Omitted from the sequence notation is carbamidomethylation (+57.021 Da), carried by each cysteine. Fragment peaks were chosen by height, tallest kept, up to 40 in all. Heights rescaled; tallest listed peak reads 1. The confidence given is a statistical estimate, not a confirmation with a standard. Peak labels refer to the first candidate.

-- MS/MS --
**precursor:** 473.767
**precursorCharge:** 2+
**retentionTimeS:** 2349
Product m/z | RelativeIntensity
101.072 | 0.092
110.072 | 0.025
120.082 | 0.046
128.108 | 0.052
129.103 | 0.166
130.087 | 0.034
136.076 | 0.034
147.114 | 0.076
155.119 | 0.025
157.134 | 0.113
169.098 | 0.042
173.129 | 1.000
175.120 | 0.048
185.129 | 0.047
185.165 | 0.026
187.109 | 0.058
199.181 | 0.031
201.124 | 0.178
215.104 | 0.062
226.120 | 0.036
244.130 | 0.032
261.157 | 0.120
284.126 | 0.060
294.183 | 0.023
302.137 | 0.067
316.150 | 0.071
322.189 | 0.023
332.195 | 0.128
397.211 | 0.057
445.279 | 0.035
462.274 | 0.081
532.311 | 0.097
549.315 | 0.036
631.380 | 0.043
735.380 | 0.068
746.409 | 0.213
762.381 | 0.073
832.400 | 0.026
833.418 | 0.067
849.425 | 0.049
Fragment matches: [(129.10, "y1-H2O"), (130.09, "y1-NH3"), (147.11, "y1"), (157.13, "int(IA-CO)"), (169.10, "int(VS-H2O)"), (173.13, "a2"), (185.13, "int(IA)"), (187.11, "int(VS)"), (201.12, "b2"), (215.10, "int(VD)"), (244.13, "y2-NH3"), (261.16, "y2"), (284.13, "int(DVS-H2O)"), (302.14, "int(DVS)"), (316.15, "b3"), (332.20, "y3"), (397.21, "b4-H2O"), (445.28, "y4"), (532.31, "y5"), (631.38, "y6"), (746.41, "y7")]
Proposed sequence: TVDVSIANK
Certainty: firm
Chemical formula: C40H71N11O15
Calculated mass: 945.5131 Da
Bond coverage: 7 of 8
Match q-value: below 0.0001
Protein match: ATP synthase subunit 5, mitochondrial (ATP5, Q5A7P7)
Measured neutral mass: 945.519 Da
Order not fixed by the main ion series: T1-V2

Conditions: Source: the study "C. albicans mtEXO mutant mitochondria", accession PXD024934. The analysed material came from Candida albicans. Conditions of this sample: material: isolated mitochondria; extract: FASP trypsin digest. Peptides were produced with trypsin as the protease. Instrument and fragmentation method: LTQ Orbitrap Elite, HCD.